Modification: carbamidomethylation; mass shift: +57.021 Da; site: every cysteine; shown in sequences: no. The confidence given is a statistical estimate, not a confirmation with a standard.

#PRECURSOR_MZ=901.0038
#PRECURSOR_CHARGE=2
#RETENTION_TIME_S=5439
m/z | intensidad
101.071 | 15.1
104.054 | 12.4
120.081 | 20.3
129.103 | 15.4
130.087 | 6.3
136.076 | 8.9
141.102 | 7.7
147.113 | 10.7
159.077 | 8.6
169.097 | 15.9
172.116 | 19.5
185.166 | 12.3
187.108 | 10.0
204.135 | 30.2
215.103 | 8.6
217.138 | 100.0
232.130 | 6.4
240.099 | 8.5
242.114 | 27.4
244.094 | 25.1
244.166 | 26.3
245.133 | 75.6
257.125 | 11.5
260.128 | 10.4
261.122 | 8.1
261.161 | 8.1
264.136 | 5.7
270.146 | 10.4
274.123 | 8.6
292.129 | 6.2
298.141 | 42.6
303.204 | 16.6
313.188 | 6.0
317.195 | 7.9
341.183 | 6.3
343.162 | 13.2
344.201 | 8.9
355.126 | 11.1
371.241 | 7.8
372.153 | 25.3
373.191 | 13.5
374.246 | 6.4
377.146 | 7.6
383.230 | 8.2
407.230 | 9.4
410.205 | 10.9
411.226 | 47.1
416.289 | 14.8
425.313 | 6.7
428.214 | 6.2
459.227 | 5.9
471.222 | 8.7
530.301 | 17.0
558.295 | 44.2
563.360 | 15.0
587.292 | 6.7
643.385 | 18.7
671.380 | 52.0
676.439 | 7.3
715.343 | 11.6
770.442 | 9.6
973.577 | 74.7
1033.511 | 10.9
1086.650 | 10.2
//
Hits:
1. MLVDQQIPAELFLVGK - firm
Mods: none; Elemental formula: C83H137N19O23S; Intensity explained: 64%; Bond coverage: 12 of 15; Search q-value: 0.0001; Source protein: Phosphate acetyltransferase (HMPREF9195_00377, A0AA87NUD3); Position in protein: 34-49; Measured neutral mass: 1799.993 Da; Order not fixed by the main ion series: M1-L2, P8-E10
Ions assigned: 147.113 y1 | 204.135 y2 | 303.204 y3 | 416.289 y4 | 563.360 y5 | 676.439 y6 | 973.577 y9 | 1086.650 y10 | 245.133 b2 | 344.201 b3 | 459.227 b4 | 587.292 b5 | 715.343 b6 | 129.103 y1-H2O | 130.087 y1-NH3 | 187.108 y2-NH3 | 217.138 a2 | 298.141 int PAE | 343.162 int VDQ | 372.153 int DQQ | 374.246 int LFL | 411.226 int IPAE | 471.222 int VDQQ | 558.295 int PAELF | 671.380 int PAELFL | 101.071 Imm-Q | 104.054 Imm-M | 120.081 Imm-F

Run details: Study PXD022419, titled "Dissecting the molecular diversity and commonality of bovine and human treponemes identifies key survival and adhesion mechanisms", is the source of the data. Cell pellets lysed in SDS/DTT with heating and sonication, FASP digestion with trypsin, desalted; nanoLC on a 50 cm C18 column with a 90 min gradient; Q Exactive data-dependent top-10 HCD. Sample conditions: organism: Treponema sp. T19; material: cell pellet. Proteins were cut into peptides with trypsin. Run on Q Exactive.